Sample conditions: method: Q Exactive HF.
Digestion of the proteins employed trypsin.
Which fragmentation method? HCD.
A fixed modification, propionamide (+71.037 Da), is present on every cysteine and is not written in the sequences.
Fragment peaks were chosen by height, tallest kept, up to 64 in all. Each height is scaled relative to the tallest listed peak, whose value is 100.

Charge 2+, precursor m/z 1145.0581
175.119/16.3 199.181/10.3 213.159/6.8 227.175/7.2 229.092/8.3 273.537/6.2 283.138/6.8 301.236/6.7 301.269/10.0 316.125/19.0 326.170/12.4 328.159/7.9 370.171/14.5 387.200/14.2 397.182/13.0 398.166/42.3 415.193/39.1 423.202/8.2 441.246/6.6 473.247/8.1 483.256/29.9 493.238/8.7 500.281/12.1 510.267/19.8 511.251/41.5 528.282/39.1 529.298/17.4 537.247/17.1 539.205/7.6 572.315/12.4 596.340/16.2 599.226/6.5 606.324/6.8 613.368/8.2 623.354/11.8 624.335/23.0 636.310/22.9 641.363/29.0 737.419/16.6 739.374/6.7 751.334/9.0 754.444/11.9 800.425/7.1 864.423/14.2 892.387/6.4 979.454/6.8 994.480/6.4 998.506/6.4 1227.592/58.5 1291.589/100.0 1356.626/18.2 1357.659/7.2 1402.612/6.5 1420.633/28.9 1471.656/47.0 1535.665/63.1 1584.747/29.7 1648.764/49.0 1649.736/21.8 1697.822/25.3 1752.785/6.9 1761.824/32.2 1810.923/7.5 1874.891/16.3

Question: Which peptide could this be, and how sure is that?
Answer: SGGNVLLLDEPTNDLDVNTM[+15.9949]R
Estimated confidence: 99%
Other possibilities: none

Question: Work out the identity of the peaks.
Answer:
* 175.119 = y1
* 199.181 = internal LL-CO
* 213.159 = internal VL
* 227.175 = internal LL
* 229.092 = internal GGN
* 316.125 = b4
* 328.159 = internal GGNV
* 387.200 = a5
* 397.182 = b5-H2O
* 398.166 = b5-NH3
* 415.193 = b5
* 423.202 = y3
* 473.247 = y4-CH4SO
* 500.281 = a6
* 510.267 = b6-H2O
* 511.251 = b6-NH3
* 528.282 = b6
* 537.247 = y4
* 572.315 = y5-CH4SO
* 613.368 = a7
* 623.354 = b7-H2O
* 624.335 = b7-NH3
* 636.310 = y5
* 641.363 = b7
* 737.419 = b8-NH3
* 751.334 = y6
* 754.444 = b8
* 800.425 = y7-CH4SO
* 864.423 = y7
* 979.454 = y8
* 998.506 = b10
* 1227.592 = y11-CH4SO
* 1291.589 = y11
* 1402.612 = y12-H2O
* 1420.633 = y12
* 1471.656 = y13-CH4SO
* 1535.665 = y13
* 1584.747 = y14-CH4SO
* 1648.764 = y14
* 1697.822 = y15-CH4SO
* 1761.824 = y15
* 1810.923 = y16-CH4SO
* 1874.891 = y16

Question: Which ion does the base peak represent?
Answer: m/z 1291.589 = y11; the last 11 residues (PTNDLDVNTMR), charge 1+.

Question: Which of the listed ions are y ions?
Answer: y1, y3, y4, y5, y6, y7, y8, y11, y12, y13, y14, y15 and y16.

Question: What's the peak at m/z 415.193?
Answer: m/z 415.193: b5, the first 5 residues (SGGNV), charge 1+.